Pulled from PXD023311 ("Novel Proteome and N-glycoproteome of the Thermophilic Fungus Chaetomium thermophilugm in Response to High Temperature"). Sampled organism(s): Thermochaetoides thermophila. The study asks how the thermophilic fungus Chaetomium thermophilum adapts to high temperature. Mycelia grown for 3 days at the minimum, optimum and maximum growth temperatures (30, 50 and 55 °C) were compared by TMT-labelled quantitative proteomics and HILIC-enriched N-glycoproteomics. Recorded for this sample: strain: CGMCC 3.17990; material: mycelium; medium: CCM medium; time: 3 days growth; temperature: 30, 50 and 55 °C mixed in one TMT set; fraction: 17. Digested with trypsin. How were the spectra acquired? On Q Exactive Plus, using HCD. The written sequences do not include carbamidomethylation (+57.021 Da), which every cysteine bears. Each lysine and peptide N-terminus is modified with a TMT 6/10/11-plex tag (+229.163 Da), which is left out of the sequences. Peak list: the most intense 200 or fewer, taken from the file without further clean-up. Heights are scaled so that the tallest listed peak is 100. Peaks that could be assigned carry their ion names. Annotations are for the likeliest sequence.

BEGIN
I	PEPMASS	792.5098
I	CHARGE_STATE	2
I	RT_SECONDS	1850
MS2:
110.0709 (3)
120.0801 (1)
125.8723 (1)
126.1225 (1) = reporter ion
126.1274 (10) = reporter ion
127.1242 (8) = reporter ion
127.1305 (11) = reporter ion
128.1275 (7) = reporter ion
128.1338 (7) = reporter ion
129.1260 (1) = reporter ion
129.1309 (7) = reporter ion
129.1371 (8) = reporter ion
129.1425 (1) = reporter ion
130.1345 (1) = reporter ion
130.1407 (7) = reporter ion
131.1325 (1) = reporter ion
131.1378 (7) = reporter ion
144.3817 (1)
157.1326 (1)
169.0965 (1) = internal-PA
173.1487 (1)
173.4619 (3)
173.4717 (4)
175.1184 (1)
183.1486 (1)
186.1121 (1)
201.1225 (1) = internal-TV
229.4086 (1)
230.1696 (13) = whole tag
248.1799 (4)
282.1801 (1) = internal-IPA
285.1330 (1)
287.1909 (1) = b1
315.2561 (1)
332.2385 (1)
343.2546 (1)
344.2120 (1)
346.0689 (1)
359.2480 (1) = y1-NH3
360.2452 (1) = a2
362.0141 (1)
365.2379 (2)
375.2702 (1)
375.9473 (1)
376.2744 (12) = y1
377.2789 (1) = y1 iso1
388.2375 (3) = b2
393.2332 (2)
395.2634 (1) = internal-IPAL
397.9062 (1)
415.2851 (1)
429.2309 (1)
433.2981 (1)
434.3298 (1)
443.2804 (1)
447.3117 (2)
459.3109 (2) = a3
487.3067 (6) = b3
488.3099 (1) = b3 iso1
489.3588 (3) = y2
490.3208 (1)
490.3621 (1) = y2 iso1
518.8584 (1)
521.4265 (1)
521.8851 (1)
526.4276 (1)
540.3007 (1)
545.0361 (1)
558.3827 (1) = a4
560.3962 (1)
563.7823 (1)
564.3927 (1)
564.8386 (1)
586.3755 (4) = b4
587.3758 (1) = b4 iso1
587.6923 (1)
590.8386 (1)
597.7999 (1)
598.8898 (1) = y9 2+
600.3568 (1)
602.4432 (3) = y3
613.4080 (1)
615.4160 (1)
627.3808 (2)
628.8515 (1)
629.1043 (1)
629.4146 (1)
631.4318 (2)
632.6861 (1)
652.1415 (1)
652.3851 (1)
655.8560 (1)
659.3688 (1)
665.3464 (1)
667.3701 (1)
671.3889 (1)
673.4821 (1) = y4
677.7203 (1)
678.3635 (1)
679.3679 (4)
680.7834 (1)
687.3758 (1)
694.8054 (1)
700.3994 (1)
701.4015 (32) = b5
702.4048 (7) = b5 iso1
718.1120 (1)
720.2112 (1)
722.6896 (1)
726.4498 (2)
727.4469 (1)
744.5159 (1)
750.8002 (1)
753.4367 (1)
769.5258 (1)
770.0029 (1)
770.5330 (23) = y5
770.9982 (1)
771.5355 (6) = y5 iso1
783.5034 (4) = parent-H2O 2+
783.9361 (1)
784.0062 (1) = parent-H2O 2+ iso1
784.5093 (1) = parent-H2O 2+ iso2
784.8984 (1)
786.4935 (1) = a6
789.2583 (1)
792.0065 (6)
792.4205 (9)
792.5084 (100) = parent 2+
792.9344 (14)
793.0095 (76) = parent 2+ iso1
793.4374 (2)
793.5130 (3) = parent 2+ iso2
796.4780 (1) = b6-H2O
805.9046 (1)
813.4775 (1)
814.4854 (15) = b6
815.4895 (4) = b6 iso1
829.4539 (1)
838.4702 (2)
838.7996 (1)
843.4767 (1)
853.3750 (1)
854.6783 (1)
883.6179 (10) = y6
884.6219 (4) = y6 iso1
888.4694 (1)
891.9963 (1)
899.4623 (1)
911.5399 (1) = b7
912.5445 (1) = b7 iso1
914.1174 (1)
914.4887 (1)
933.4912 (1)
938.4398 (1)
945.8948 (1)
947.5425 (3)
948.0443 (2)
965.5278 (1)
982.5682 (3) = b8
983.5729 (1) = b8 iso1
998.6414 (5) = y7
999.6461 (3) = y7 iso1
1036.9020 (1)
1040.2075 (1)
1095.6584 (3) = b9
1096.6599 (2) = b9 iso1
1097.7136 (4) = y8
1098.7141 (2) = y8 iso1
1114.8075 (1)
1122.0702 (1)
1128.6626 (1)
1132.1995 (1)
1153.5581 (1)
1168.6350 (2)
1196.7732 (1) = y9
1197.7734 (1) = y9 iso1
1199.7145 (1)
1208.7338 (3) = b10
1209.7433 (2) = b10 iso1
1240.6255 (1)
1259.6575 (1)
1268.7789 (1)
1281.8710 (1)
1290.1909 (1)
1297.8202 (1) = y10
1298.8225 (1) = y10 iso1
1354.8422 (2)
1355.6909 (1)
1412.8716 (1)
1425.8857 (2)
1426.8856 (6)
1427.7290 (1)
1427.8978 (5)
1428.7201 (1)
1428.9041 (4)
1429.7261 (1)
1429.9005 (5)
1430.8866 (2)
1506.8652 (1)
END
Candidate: GTVVDIPALIK
Probability correct: 0.99
Elemental formula: C68[13C]8H132N14[15N]2O19 | Calculated mass: 1583.0064 Da | Mass error: -0.8 ppm | Explained intensity: 72% | Cleavages seen: 10 of 10 | Residues whose order the peaks leave open: none